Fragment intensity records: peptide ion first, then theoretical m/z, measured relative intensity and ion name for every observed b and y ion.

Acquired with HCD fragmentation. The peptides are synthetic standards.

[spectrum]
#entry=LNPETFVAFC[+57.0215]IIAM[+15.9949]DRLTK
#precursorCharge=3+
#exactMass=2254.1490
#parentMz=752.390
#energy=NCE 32
m/z	I	label
1014.52	100	y17²⁺
901.47	90	y15²⁺
850.45	80	y7
228.13	74	b2
963.53	72	y8
1454.75	64	y12
777.41	62	y13²⁺
147.11	59	y1
965.99	58	y16²⁺
1383.71	56	y11
779.41	51	y6
727.88	49	y12²⁺
1076.61	43	y9
1236.64	43	y10
517.35	42	y4
850.95	34	y14²⁺

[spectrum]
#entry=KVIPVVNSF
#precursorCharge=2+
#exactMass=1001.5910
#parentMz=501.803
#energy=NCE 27
m/z	I	label
341.25	100	b3
662.35	82	y6
253.12	54	y2
636.44	52	b6
166.09	41	y1
537.38	38	b5
750.49	35	b7
837.52	19	b8
367.16	16	y3
466.23	8	y4
419.26	8	b8²⁺
228.17	7	b2
775.43	3	y7
438.31	3	b4
375.75	2	b7²⁺
318.73	2	b6²⁺
565.30	2	y5

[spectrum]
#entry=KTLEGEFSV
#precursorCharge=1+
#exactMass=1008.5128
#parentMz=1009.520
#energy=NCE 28
m/z	I	label
805.41	100	b7
658.34	81	b6
892.44	66	b8
472.28	41	b4
780.38	19	y7
529.30	14	b5
667.29	12	y6
881.43	8	y8
343.23	8	b3
352.19	6	y3
230.15	5	b2
538.25	3	y5
205.12	2	y2

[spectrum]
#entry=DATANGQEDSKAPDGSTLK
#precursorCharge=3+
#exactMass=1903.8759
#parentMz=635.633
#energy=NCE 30
m/z	I	label
717.38	100	y7
809.39	85	y16²⁺
773.87	79	y15²⁺
716.85	70	y14²⁺
187.07	67	b2
859.91	54	y17²⁺
147.11	53	y1
288.12	48	b3
505.30	27	y5
788.41	25	y8
787.32	17	b8
359.19	13	y7²⁺

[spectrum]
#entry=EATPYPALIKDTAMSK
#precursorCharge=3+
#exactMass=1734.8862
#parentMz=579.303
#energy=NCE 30
m/z	I	label
587.83	100	y11²⁺
717.89	44	y13²⁺
669.36	25	y12²⁺
1174.65	15	y11
201.09	13	b2
780.39	11	y7
147.11	10	y1
652.30	9	y6
893.48	9	y8
768.41	9	y14²⁺
537.27	6	y5
1006.56	5	y9
234.14	4	y2
539.30	4	y10²⁺
503.78	3	y9²⁺
390.70	3	y7²⁺
302.13	3	b3
447.24	3	y8²⁺
1077.60	3	y10
365.19	1	y3

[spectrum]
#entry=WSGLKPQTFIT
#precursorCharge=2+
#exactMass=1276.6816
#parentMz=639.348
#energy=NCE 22
m/z	I	label
1045.55	100	b9
523.28	72	b9²⁺
579.82	57	b10²⁺
233.15	52	y2
1004.58	28	y9
898.48	23	b8
274.12	22	b2
444.22	18	b4
706.38	14	y6
572.32	14	b5
834.47	13	y7
1091.61	12	y10
797.43	9	b7
449.74	9	b8²⁺
1158.63	6	b10
120.07	6	y1
380.22	5	y3
331.14	4	b3
947.56	2	y8
481.27	1	y4

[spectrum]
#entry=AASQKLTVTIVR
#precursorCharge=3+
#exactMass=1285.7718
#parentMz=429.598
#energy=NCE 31
m/z	I	label
488.32	100	y4
688.44	57	y6
801.52	53	y7
175.12	44	y1
387.27	39	y3
587.39	33	y5
143.08	31	b2
274.19	28	y2
929.61	22	y8
572.86	18	y10²⁺
700.40	16	b7
230.11	15	b3
465.31	14	y8²⁺
599.35	13	b6
608.37	7	y11²⁺
358.17	4	b4
799.47	3	b8
350.70	3	b7²⁺

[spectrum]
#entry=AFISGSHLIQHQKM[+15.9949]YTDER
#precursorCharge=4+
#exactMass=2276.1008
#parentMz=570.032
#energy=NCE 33
m/z	I	label
649.31	100	y16³⁺
304.16	99	y2
687.01	65	y17³⁺
219.11	52	b2
973.46	23	y16²⁺
732.85	19	y11²⁺
789.39	18	y12²⁺
620.30	17	y15³⁺
683.30	16	y5
175.12	13	y1
830.33	13	y6
612.28	13	y9²⁺
958.43	12	y7
572.28	12	y13³⁺
929.95	8	y15²⁺
929.97	8	b16²⁺
857.92	7	y13²⁺
879.44	6	b15²⁺
676.31	6	y10²⁺
520.24	6	y4
660.35	5	b12²⁺
601.29	5	y14³⁺
543.75	4	y8²⁺
901.44	4	y14²⁺
736.03	4	y18³⁺
479.72	4	y7²⁺
1086.49	4	y8
596.32	4	b11²⁺
332.20	3	b3
419.19	3	y3
1223.55	2	y9
700.34	2	b7

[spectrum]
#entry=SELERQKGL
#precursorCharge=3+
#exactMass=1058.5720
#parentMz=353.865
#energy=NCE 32
m/z	I	label
730.42	100	y6
422.26	56	y7²⁺
132.10	53	y1
365.71	45	y6²⁺
189.12	40	y2
601.38	36	y5
217.08	32	b2
317.22	16	y3
301.19	12	y5²⁺
843.50	7	y7
308.16	7	b5²⁺

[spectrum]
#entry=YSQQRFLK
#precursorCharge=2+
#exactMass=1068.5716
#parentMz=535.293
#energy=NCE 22
m/z	I	label
923.47	100	b7
147.11	62	y1
453.76	57	y7²⁺
410.25	40	y6²⁺
691.42	25	y5
462.24	24	b7²⁺
810.39	20	b6
819.48	19	y6
251.10	16	b2
260.20	14	y2
663.32	12	b5
563.37	11	y4
906.52	11	y7
405.70	8	b6²⁺
407.27	6	y3
507.22	5	b4
379.16	4	b3